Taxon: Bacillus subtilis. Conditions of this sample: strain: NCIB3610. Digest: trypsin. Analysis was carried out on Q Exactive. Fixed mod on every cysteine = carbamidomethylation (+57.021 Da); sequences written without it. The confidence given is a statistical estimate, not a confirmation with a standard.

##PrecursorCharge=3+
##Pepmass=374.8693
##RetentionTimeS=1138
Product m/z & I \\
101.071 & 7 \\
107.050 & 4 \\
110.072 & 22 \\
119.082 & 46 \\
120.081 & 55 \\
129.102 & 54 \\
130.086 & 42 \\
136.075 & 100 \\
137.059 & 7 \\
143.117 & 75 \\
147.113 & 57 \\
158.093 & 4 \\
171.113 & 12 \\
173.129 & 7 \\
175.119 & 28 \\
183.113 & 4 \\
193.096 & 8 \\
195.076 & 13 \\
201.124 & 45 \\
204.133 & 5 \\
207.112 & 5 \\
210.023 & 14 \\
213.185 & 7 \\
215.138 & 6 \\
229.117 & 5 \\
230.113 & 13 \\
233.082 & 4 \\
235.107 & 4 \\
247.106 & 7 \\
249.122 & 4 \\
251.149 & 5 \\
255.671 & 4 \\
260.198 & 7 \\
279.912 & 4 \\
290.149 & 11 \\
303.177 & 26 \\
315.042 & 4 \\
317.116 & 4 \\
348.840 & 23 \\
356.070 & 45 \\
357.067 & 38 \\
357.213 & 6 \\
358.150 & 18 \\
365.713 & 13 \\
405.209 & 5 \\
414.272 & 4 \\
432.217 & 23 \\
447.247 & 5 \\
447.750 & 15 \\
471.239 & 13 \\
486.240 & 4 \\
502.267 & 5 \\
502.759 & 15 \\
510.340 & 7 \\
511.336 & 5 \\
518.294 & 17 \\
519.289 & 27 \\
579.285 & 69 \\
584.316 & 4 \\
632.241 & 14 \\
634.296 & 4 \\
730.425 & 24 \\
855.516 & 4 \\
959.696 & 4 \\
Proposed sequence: TQYGYHIIK
How sure: 98%
Elemental formula: C53H79N13O14
Precursor mass error: -0.8 ppm
Backbone bonds with an ion: 5 of 8
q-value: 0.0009
Protein's organism: Bacillus subtilis
Residues the ladder does not order: T1-Q2, G4-Y5, H6-I7
Assigned peaks: 147.113 [y1 +K], 260.198 [y2 +I], 510.340 [y4 +HI], 255.671 [y4^2], 730.425 [y6 +GY], 365.713 [y6^2], 447.247 [y7^2 +Y], 230.113 [b2 +TQ], 129.102 [y1-H2O], 130.086 [y1-NH3], 502.759 [y8-NH3^2], 358.150 [internal GYH], 471.239 [internal GYHI], 101.071 [immonium Q], 110.072 [immonium H], 136.075 [immonium Y]